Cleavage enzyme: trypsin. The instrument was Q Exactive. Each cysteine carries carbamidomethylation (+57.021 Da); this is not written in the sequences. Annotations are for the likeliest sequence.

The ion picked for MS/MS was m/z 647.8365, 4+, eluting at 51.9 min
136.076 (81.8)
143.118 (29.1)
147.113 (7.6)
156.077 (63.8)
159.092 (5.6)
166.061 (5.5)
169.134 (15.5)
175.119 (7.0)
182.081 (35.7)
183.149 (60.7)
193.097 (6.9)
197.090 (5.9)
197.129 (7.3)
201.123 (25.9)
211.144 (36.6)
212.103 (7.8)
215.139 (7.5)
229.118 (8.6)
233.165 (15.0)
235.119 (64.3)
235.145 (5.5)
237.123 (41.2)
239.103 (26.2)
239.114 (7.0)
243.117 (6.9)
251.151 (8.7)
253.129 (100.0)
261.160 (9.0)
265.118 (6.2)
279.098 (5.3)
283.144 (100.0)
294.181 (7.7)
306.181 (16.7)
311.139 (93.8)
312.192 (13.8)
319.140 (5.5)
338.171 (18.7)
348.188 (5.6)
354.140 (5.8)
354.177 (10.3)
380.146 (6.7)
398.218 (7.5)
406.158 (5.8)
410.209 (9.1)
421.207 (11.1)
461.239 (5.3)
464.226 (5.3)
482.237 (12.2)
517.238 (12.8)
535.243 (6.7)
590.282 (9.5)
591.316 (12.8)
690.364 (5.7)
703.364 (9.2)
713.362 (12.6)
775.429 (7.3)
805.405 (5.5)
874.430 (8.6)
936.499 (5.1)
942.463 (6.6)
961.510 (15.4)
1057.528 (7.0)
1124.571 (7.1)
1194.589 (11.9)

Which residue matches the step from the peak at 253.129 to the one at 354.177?
Gap 101.048: threonine (T), residue mass 101.048.

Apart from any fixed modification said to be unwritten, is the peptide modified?
No modification to report.

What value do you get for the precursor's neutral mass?
2587.317 Da. Working: subtract the proton mass 1.00728 from the m/z, then multiply by 4.

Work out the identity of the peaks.
  156.077 y1 +H
  253.129 y2 +P
  354.177 y3 +T
  517.238 y4 +Y
  713.362 y6 +PV
  1057.528 y9 +TDK
  1194.589 y10 +H
  591.316 y15 3+
  211.144 b2 +IP
  703.364 b6
  874.430 b8 +NG
  235.119 y2-H2O
  183.149 a2
  294.181 int(PIT-H2O)
  312.192 int(PIT)
  319.140 int(NGF)
  354.140 int(HTD)
  380.146 int(TYD)
  398.218 int(FIH)
  461.239 int(PVYT)
  482.237 int(HTDK)
  590.282 int(PITYD)
  136.076 imm Y

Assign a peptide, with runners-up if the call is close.
  IPITYDNGFLFIHTDKPVYTPH (confidence 0.98)

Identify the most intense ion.
Peak m/z 253.129 -> y2: the last 2 residues (PH), charge 1+.

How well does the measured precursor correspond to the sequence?
The error is +2.2 ppm relative to the theoretical m/z of 647.8351.

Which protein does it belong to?
Complement C5 (C5, A0A9L0RMF3), residues 117 to 138.